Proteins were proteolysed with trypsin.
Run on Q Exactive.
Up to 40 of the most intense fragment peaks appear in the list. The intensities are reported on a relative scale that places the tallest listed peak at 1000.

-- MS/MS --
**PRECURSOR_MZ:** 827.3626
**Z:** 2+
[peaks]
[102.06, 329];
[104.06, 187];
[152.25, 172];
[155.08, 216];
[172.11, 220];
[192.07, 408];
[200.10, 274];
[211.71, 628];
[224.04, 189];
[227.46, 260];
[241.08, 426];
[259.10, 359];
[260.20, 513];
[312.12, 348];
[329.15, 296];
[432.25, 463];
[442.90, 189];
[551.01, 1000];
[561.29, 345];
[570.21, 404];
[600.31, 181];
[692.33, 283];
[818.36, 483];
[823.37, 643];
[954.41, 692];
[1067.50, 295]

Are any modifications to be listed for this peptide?
No modification to report.

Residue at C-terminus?
Residue: lysine (K).

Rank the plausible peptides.
QAEEELMMMEGDLK
Confidence: firm

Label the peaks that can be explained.
- 954.41: y8+
- 823.37: y7+
- 260.20: y2+
- 818.36: parent-H2O++
- 432.25: y4+
- 241.08: internal EE-H2O
- 570.21: b5-NH3+
- 259.10: internal EE
- 312.12: b3-NH3+
- 561.29: y5+
- 102.06: imm(E)
- 329.15: b3+
- 1067.50: y9+
- 692.33: y6+
- 200.10: b2+
- 172.11: a2+
- 104.06: imm(M)

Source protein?
Uncharacterized protein YaaN (yaaN, P37535), residues 364 to 377.

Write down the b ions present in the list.
b2 and b3.

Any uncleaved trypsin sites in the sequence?
No missed sites.

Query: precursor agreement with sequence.
Theoretical m/z 827.3621; mass error +0.6 ppm.